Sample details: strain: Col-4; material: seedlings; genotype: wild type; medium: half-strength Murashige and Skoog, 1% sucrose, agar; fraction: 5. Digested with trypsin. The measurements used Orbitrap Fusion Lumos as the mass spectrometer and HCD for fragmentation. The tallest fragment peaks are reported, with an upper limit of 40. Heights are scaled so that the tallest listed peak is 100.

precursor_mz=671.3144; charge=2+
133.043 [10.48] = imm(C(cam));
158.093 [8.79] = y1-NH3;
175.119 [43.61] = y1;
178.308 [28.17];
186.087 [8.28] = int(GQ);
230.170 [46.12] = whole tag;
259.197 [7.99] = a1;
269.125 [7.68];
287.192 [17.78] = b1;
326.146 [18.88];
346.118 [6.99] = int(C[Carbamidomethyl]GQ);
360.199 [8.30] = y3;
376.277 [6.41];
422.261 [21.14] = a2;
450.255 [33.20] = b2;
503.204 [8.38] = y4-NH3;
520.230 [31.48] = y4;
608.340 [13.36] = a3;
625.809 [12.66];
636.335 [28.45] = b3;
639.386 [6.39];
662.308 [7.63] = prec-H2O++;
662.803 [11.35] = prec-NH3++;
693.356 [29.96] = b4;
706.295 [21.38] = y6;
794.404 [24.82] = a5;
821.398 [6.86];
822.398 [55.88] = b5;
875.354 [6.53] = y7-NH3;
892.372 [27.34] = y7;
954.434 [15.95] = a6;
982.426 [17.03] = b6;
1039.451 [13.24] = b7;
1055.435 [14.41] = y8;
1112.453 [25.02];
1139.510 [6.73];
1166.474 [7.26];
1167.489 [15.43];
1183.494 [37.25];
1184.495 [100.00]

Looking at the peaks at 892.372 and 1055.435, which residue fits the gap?
The two peaks differ by 163.063; this matches tyrosine (Y), residue mass 163.063.

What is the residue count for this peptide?
The peptide has 9 residues.

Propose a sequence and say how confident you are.
* [TMT6plex]-GYWGEC[Carbamidomethyl]GQR (99%)